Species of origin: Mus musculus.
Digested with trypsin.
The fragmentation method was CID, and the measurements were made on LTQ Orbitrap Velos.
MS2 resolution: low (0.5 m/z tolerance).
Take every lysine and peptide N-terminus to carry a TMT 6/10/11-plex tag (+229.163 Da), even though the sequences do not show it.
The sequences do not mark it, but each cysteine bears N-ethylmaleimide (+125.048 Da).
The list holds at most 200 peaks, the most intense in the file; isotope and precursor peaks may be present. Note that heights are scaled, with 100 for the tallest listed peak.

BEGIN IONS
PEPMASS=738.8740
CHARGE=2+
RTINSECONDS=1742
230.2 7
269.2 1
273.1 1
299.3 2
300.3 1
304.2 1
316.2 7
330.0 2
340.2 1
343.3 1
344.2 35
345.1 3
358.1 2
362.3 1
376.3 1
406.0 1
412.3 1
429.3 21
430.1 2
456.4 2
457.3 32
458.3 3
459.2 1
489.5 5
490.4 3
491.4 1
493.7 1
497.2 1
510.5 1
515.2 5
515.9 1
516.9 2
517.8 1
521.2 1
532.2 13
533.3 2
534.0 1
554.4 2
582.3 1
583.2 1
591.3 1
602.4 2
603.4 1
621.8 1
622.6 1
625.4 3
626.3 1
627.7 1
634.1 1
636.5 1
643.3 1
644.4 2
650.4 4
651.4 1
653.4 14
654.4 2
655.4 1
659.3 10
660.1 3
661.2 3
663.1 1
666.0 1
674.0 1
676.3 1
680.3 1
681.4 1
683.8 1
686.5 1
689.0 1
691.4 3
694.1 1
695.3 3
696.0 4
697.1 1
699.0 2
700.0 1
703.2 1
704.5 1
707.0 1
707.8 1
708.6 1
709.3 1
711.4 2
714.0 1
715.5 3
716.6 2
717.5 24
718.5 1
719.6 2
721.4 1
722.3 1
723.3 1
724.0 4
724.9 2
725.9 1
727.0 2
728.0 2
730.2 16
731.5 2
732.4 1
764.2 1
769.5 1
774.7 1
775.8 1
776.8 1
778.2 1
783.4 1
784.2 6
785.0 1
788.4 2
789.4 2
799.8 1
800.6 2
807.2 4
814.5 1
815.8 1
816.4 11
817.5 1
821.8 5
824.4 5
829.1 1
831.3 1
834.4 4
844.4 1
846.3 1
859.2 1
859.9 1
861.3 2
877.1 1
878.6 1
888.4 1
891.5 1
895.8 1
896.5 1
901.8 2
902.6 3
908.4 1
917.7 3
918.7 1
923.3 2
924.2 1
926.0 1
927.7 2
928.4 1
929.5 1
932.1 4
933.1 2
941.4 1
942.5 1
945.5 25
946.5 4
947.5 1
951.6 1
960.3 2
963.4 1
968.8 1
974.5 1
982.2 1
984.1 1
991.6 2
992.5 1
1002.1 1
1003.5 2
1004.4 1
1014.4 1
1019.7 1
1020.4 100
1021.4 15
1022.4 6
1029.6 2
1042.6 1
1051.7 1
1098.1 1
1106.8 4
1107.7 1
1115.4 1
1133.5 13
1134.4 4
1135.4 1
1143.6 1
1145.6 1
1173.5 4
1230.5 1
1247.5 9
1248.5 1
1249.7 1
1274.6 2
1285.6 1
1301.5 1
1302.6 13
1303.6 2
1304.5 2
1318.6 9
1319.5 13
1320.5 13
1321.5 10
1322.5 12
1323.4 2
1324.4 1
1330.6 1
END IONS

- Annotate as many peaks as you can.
  y3	532.2
y5	824.4
y7	1020.4
y8	1133.5
b1	344.2
b2	457.3
b4	653.4
b5	816.4
b6	945.5
b7	1173.5
b8	1302.6
y3-NH3	515.2
y5-NH3	807.2
a1	316.2
a2	429.3
a4	625.4
a5	788.4
a8	1274.6
b2 13C	458.3
y3 13C	533.3
b4 13C	654.4
b5 13C	817.5
b6 13C	946.5
y7 13C	1021.4
y8 13C	1134.4
b8 13C	1303.6

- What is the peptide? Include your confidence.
  NIPVYECER - 99%